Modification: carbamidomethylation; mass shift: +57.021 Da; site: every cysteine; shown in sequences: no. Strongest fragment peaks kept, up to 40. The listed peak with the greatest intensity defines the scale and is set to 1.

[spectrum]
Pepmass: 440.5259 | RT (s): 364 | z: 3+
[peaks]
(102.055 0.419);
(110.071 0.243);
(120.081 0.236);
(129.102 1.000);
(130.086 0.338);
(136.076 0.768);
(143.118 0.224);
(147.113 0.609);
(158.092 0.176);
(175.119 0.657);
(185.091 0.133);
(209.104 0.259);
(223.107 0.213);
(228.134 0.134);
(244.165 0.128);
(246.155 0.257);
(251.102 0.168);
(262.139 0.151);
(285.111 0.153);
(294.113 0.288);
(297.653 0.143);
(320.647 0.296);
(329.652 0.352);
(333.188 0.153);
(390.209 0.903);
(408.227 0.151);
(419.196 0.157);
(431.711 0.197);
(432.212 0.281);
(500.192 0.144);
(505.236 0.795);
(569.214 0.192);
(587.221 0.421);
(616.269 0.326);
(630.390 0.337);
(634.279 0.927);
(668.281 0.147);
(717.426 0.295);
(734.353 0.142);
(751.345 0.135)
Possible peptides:
* M(+15.99)THNSVEDGSAR	firm, 99%
Modified residues: oxidation on M1
Elemental formula: C50H82N18O22S
Bonds covered: 8 of 11
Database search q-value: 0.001
Observed mass: 1318.556 Da
Residues the ladder does not order: M1-N4
Fragment matches: imm. E 102.055, imm. H 110.071, y1-NH3 158.092, y1 175.119, b2-CH4SO 185.091, y2 246.155, b5-H2O++ 285.111, b5++ 294.113, y3 333.188, y4 390.209, prec-CH4SO+++ 419.196, b4 500.192, y5 505.236, b5-H2O 569.214, b5 587.221, y6-H2O 616.269, y6 634.279, b6-H2O 668.281

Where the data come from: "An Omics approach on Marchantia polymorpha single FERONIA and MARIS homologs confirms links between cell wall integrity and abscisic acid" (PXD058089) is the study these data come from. The sample material stems from Marchantia polymorpha. The sample: run type: fraction series; material: thallus with rhizoids; pooled conditions: Tak-1, Tak-2, Mpfer-1, Mpmri-1; extract: strong cation exchange fractionation; fraction: SCX fraction 7. The digest was prepared with trypsin. Instrument: Q Exactive Plus (fragmentation by HCD).